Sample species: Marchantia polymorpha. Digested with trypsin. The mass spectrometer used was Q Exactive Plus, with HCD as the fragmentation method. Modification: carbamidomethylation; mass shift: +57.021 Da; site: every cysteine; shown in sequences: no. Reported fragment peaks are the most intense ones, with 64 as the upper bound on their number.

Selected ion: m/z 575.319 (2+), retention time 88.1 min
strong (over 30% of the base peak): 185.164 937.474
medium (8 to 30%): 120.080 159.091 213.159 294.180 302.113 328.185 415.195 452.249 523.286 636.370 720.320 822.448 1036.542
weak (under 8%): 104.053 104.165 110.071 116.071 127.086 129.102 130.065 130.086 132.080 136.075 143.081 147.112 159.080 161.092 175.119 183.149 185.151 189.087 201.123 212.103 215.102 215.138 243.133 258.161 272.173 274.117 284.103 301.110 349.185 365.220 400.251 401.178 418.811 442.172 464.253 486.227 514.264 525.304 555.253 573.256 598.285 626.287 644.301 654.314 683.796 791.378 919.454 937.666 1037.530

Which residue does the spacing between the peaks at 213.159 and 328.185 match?
A residue mass of 115.027, that of aspartate (D), matches the observed gap of 115.026.

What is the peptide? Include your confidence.
IVDWLASAFK
Conf.: 0.99
Also possible: none in contention

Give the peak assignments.
147.112: y1 +K; 294.180: y2 +F; 365.220: y3 +A; 452.249: y4 +S; 523.286: y5 +A; 636.370: y6 +L; 822.448: y7 +W; 937.474: y8 +D; 1036.542: y9 +V; 213.159: b2 +IV; 328.185: b3 +D; 514.264: b4 +W; 129.102: y1-H2O; 130.086: y1-NH3; 185.164: a2; 215.102: internal VD; 274.117: internal DW-CO; 302.113: internal DW; 401.178: internal VDW; 415.195: internal DWL; 120.080: Imm-F; 159.091: Imm-W

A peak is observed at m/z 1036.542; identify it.
You are looking at y9 at m/z 1036.542, which corresponds to the last 9 residues (VDWLASAFK), charge 1+.

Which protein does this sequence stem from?
Uncharacterized protein (AXG93_1409s1230, A0A176WKT2), residues 306 to 315.